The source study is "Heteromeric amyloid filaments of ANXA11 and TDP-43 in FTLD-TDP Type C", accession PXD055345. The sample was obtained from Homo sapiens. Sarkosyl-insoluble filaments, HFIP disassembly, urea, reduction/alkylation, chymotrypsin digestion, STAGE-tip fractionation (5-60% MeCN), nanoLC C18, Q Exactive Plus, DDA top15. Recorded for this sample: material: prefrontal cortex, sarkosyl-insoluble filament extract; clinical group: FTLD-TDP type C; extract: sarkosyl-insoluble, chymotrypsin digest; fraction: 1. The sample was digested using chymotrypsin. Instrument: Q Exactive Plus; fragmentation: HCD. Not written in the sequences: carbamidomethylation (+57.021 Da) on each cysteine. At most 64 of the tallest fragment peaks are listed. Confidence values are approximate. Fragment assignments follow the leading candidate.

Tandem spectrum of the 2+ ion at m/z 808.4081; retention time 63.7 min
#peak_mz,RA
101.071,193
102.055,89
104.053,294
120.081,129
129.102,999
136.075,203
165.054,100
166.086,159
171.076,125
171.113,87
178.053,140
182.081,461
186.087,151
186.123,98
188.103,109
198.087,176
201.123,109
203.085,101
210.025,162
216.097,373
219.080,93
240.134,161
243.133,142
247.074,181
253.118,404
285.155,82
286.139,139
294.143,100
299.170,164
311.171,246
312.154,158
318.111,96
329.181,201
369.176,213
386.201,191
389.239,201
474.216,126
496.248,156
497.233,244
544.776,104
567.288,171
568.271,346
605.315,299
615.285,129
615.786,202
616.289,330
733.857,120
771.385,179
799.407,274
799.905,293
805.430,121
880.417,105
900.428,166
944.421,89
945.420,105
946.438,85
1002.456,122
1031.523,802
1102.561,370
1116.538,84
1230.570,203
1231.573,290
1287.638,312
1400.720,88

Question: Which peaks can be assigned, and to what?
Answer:
mz,ion
389.24,y3 +KEL
605.32,y5 +SE
805.43,y7 +SI
1031.52,y9 +PE
1102.56,y10 +A
1287.64,y12 +GQ
1400.72,y13 +I
216.10,b2 +QS
329.18,b3 +I
386.20,b4 +G
243.13,y2-H2O
198.09,b2-H2O
311.17,b3-H2O
312.15,b3-NH3
369.18,b4-NH3
496.25,b5-H2O
497.23,b5-NH3
567.29,b6-H2O
568.27,b6-NH3
880.42,b9-H2O
733.86,b14-H2O++
101.07,a1
188.10,a2
799.41,precursor-H2O++
799.91,precursor-NH3++
171.11,internal IG
186.09,internal GQ
201.12,internal SI
299.17,internal IGQ
474.22,internal SEKE
102.06,imm. E

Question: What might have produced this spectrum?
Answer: QSIGQAPESISEKEL
Est. probability: 0.99
Also possible: none in contention

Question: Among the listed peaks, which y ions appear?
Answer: y3, y5, y7, y9, y10, y12 and y13.

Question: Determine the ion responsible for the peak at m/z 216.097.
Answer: m/z 216.097, ion b2, the first 2 residues (QS), charge 1+.

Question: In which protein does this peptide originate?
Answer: NEDD8-activating enzyme E1 regulatory subunit (NAE1, Q13564), residues 366 to 380.

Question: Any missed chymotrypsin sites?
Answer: Missed sites: 0.